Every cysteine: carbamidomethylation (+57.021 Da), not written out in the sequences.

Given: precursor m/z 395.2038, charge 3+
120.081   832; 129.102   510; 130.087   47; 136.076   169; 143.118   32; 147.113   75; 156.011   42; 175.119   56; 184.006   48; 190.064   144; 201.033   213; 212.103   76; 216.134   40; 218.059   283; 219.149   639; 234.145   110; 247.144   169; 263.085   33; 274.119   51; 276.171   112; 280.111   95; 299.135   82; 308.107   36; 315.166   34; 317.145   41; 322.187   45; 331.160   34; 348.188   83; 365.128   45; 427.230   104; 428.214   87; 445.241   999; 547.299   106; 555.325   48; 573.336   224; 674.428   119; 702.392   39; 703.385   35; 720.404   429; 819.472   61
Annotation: {"147.113": "y1", "234.145": "y2", "348.188": "y3", "445.241": "y4", "573.336": "y5", "720.404": "y6", "819.472": "y7", "218.059": "b2", "365.128": "b3", "129.102": "y1-H2O", "130.087": "y1-NH3", "216.134": "y2-H2O", "331.160": "y3-NH3", "427.230": "y4-H2O", "428.214": "y4-NH3", "555.325": "y5-H2O", "702.392": "y6-H2O", "190.064": "a2", "212.103": "int(PN)", "219.149": "int(FV-CO)", "247.144": "int(FV)", "276.171": "int(FK)", "280.111": "int(CF-CO)", "299.135": "int(PNS)", "308.107": "int(CF)", "120.081": "immonium F"}
Suggested sequence: GCFVFKPNSK
Conf.: 0.99
Elemental formula: C54H82N14O14S
Precursor error: +3.4 ppm
Intensity explained: 84%
Bond coverage: 8 of 9
Order not shown by the fragments: G1-C2

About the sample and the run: The origin of the sample is Homo sapiens. Experimental condition: strain: HEK293T; material: cells; method: Q Exactive, data-dependent MS/MS. Proteins were proteolysed with trypsin. Ions fragmented via HCD.